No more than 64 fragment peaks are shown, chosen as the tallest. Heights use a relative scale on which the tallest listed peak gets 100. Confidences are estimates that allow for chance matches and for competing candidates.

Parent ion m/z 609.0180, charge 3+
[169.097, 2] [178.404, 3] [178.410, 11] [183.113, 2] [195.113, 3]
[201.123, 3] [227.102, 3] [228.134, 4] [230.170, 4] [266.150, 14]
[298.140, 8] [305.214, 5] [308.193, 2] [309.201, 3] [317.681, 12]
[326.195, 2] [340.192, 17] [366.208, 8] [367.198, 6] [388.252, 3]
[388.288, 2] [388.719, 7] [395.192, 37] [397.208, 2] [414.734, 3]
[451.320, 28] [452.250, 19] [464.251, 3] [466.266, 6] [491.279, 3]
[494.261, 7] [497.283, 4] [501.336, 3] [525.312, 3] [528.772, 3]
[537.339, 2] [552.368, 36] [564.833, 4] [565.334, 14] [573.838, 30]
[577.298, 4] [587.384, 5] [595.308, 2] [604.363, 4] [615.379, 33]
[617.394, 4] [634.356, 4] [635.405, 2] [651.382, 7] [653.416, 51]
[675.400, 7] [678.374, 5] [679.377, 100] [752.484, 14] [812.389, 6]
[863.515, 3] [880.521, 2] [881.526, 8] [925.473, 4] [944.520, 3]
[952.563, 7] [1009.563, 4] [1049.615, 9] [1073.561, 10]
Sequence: (+304.21)-M(+15.99)LNPPAEVTTK(+304.21)
Assignment confidence: 99%
Molecular formula: C68[13C]14H139N15[15N]4O24S
Error: +0.5 ppm
Explained intensity: 77%
Cleavages seen: 10 of 10
Source protein: X-ray repair cross-complementing protein 5 (XRCC5, P13010)
Organism: Homo sapiens
Neutral mass: 1824.032 Da
Termini: one end was not made by the enzyme
Fragment ions: y1 (451.320), y2 (552.368), y3 (653.416), y4 (752.484), y5 (881.526), y6 (952.563), y7 (1049.615), y7(2+) (525.312), y8(2+) (573.838), b1 (452.250), b2 (565.334), b3 (679.377), b6 (944.520), b7 (1073.561), y3-H2O (635.405), y5-H2O (863.515), y8-H2O(2+) (564.833), b2-CH4SO (501.336), b3-CH4SO (615.379), b6-CH4SO (880.521), b7-CH4SO (1009.563), a2 (537.339), a3 (651.382), internal-PA (169.097), internal-VT-H2O (183.113), internal-PP (195.113), internal-VT (201.123), internal-LN (228.134), internal-PPA (266.150), internal-PAE (298.140), internal-PPAE (395.192), internal-PAEV (397.208), internal-PPAEV (494.261), internal-PPAEVT (595.308), whole tag (305.214)

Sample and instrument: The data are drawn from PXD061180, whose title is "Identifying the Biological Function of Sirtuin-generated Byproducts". The analysed material came from Homo sapiens. The study asks whether O-acetyl-ADP-ribose, a byproduct of sirtuin deacetylation, and related metabolites bind proteins. HCT116 cell lysates were treated with water or each metabolite, heated over a temperature gradient, and the soluble proteome was quantified in one TMTpro multiplex using a proteome integral solubility (PISA) assay. The runs are basic reversed-phase fractions of that single multiplex. The sample: strain: HCT116; material: cell lysate; extract: soluble fraction after 48-58 °C heat gradient; multiplexed treatments: water control, O-acetyl-ADP-ribose, ADP-ribose, nicotinamide, NAD, AMP (1 mM each). Proteolytic enzyme: trypsin. Instrument: Orbitrap Fusion Lumos, HCD.